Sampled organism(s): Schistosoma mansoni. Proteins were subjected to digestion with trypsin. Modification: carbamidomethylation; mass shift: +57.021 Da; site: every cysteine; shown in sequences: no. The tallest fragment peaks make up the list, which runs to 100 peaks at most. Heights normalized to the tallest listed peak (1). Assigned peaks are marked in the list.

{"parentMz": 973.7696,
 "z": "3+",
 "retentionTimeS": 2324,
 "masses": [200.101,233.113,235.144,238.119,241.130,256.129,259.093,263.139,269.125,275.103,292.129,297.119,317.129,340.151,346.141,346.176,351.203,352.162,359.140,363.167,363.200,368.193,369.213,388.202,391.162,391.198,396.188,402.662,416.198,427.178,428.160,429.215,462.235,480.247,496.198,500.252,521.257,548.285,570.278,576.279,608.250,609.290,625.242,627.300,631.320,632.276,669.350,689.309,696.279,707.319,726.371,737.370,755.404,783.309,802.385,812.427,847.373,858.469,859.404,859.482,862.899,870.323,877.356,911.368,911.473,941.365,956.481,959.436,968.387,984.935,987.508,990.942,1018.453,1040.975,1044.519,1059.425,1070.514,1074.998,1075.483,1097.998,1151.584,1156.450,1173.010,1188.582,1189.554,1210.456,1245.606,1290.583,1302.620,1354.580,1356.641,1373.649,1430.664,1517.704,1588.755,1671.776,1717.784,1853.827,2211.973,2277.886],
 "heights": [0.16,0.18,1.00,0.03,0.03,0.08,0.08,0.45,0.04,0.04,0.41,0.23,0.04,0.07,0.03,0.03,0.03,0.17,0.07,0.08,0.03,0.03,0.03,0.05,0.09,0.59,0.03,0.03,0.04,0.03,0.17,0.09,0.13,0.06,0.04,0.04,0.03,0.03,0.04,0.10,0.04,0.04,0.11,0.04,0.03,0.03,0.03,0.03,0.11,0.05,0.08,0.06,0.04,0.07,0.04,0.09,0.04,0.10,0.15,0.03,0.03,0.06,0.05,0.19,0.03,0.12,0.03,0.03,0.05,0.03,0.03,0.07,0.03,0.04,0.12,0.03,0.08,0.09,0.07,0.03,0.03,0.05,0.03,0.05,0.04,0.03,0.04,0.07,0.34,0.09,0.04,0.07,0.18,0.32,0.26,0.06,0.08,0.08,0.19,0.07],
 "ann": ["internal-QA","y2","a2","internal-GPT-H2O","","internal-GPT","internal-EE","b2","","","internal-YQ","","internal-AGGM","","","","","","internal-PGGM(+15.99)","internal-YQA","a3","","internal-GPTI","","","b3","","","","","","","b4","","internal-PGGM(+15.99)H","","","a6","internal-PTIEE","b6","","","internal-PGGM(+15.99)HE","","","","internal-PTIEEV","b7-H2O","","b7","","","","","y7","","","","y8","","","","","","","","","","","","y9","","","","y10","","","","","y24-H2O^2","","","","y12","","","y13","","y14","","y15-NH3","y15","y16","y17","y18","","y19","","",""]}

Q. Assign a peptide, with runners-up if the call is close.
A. VYQAGGMPGGM(+15.99)HEASGAGGGSGKGPTIEEVD (very high, 98%)

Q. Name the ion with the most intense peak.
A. The identity of the m/z 235.144 peak is a2: the first 2 residues (VY), charge 1+, minus CO.

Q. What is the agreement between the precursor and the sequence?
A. The error is +2.0 ppm, given a calculated m/z of 973.7676.

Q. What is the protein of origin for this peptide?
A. Heat shock 70 kDa protein homolog (P08418), residues 607 to 637; it is shared, with other genes numbering 3.

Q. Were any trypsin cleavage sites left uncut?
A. The missed-cleavage count is 1, with no cut after K23.